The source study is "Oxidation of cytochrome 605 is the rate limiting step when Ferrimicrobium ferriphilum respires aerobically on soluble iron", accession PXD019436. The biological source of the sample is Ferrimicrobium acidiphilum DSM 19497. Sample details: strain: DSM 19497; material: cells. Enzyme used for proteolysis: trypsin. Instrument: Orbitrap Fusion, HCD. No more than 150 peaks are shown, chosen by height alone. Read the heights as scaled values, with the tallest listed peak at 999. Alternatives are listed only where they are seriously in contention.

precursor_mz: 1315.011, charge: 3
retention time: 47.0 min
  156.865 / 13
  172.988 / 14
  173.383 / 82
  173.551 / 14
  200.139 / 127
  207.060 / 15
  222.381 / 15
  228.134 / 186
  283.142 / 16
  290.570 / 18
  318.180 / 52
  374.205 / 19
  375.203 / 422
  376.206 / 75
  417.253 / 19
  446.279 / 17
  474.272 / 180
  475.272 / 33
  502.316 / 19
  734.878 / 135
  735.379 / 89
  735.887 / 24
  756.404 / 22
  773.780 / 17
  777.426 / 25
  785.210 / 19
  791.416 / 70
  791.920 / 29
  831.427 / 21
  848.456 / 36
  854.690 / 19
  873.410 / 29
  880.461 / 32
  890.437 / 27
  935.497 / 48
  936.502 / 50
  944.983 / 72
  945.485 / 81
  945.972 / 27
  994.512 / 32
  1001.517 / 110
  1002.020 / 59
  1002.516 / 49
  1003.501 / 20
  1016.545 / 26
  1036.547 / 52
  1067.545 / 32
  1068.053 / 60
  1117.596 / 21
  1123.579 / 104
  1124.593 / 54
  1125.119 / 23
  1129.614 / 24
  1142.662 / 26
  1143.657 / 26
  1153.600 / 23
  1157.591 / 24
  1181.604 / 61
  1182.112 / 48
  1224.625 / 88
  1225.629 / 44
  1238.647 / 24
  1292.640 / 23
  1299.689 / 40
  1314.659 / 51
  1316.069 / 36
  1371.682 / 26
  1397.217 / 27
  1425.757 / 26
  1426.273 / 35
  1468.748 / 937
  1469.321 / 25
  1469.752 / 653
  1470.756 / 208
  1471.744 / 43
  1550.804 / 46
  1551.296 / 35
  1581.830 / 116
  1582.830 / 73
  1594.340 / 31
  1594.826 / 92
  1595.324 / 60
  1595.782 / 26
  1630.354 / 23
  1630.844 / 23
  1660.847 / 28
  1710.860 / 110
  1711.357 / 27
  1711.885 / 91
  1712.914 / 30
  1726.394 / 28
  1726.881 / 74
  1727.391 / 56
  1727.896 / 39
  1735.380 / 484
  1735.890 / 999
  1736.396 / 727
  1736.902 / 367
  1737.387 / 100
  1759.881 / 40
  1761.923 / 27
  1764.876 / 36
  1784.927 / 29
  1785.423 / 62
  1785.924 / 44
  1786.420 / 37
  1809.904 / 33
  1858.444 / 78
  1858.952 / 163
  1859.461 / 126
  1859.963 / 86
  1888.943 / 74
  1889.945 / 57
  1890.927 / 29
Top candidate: (+57.02)-AVFVPNASYSGPVKPSLSQFVELPFTSTSAEFNVLR
Assignment confidence: 70%
Interpreted peaks: 777.426: y6, 848.456: y7, 935.497: y8, 1036.547: y9, 1123.579: y10, 1224.625: y11, 1371.682: y12, 1468.748: y13, 734.878: y13²⁺, 1581.830: y14, 791.416: y14²⁺, 1710.860: y15, 1809.904: y16, 1397.217: y25²⁺, 1425.757: y26²⁺, 1550.804: y28²⁺, 1594.340: y29²⁺, 1735.380: y32²⁺, 1784.927: y33²⁺, 1858.444: y34²⁺, 228.134: b2, 375.203: b3, 474.272: b4, 756.404: b7, 1067.545: b20²⁺, 1181.604: b22²⁺, 831.427: y7-NH3, 1726.394: y32-H2O²⁺, 1726.881: y32-NH3²⁺, 200.139: a2, 446.279: a4, 283.142: internal-PNA, 376.206: b3 13C, 475.272: b4 13C, 735.379: y13²⁺ 13C, 735.887: y13²⁺ 13C2, 791.920: y14²⁺ 13C, 936.502: y8 13C, 1068.053: b20²⁺ 13C, 1182.112: b22²⁺ 13C, 1225.629: y11 13C, 1469.752: y13 13C, 1470.756: y13 13C2, 1551.296: y28²⁺ 13C, 1582.830: y14 13C, 1727.391: y32-NH3²⁺ 13C, 1727.896: y32-NH3²⁺ 13C2, 1735.890: y32²⁺ 13C, 1736.396: y32²⁺ 13C2, 1736.902: y32²⁺ 13C3, 1785.423: y33²⁺ 13C, 1785.924: y33²⁺ 13C2, 1786.420: y33²⁺ 13C3, 1858.952: y34²⁺ 13C, 1859.461: y34²⁺ 13C2, 1859.963: y34²⁺ 13C3